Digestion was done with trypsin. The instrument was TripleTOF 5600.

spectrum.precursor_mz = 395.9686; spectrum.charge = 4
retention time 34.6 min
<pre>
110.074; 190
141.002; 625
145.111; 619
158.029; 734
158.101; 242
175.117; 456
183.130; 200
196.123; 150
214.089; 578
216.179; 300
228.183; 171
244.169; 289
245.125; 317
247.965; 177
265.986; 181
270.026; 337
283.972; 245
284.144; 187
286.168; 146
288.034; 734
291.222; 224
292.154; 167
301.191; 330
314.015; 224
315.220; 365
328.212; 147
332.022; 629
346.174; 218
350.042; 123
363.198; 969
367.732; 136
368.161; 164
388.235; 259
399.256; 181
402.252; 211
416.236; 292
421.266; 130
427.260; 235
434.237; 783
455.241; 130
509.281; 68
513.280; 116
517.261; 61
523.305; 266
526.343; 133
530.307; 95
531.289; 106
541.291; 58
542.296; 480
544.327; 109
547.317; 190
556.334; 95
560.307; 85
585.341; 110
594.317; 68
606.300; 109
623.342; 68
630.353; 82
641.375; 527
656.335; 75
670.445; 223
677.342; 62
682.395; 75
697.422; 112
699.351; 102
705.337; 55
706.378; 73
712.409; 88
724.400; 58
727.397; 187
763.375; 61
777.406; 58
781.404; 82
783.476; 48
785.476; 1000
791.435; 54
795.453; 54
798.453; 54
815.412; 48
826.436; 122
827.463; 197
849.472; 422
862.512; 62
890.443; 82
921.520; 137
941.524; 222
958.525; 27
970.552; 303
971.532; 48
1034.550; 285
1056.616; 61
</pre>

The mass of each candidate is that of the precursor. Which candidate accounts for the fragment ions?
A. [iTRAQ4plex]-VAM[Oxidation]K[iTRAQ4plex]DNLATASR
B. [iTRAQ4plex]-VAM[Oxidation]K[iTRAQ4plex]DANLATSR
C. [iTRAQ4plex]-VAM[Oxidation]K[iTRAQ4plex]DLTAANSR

Option B. Matched fragment ions of the b and y series: 6 for A, 9 for B and 5 for C.

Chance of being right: 0.99
Fragment assignments:
175.12	y(1)
363.20	y(3)
434.24	y(4)
547.32	y(5)
560.31	y(9)(2+)
315.22	b(2)
367.73	b(4)(2+)
849.47	b(5)
1034.55	b(7)
245.13	y(2)-NH3
346.17	y(3)-NH3
670.45	b(4)-CH4SO
785.48	b(5)-CH4SO
416.24	b(5)-H2O(2+)
970.55	b(7)-CH4SO
216.18	a(1)
606.30	int(AM[Oxidation]K[iTRAQ4plex]D)
145.11	whole tag